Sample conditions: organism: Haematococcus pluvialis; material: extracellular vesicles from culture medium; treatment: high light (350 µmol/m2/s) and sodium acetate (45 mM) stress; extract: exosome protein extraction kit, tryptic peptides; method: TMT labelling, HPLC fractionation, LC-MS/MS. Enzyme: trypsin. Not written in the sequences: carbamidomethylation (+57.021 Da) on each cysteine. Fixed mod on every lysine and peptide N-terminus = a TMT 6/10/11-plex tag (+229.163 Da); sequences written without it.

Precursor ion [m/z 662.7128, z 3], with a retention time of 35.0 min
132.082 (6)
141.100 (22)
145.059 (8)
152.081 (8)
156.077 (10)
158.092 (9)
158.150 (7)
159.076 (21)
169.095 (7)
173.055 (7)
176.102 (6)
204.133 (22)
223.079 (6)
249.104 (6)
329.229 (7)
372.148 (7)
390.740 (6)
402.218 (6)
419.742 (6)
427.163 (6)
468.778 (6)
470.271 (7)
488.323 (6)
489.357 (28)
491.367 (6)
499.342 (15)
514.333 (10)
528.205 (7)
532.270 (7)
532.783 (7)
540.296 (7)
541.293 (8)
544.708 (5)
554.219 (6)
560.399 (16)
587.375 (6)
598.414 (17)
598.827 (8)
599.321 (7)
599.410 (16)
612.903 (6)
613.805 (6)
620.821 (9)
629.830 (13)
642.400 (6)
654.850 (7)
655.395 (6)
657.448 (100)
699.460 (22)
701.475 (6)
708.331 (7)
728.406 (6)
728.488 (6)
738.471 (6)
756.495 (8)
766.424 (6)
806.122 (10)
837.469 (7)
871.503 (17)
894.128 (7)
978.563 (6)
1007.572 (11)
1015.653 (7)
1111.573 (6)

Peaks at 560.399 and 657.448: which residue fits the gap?
The match is proline (P): gap 97.049, residue mass 97.053.

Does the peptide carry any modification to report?
No, nothing to report.

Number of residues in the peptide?
It contains 16 residues.

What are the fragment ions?
m/z 329.229: y4 2+
m/z 470.271: y7-H2O 2+
m/z 489.357: y2
m/z 499.342: b3
m/z 560.399: y3
m/z 598.414: b4
m/z 657.448: y4
m/z 699.460: b5
m/z 728.488: y5
m/z 738.471: b6-H2O
m/z 756.495: b6
m/z 871.503: b7

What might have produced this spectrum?
VVAVTGDGTNDAPALK
Estimated confidence: 99%

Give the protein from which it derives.
P-type Ca(2+) transporter (HaLaN_05580, A0A699YLT4, Haematococcus lacustris), residues 229 to 244; number of other genes with the same peptide: 1.

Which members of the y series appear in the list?
y2, y3, y4 and y5.

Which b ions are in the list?
b3, b4, b5, b6 and b7.

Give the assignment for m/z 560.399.
Ion y3 is the peak at m/z 560.399: the last 3 residues (ALK), charge 1+.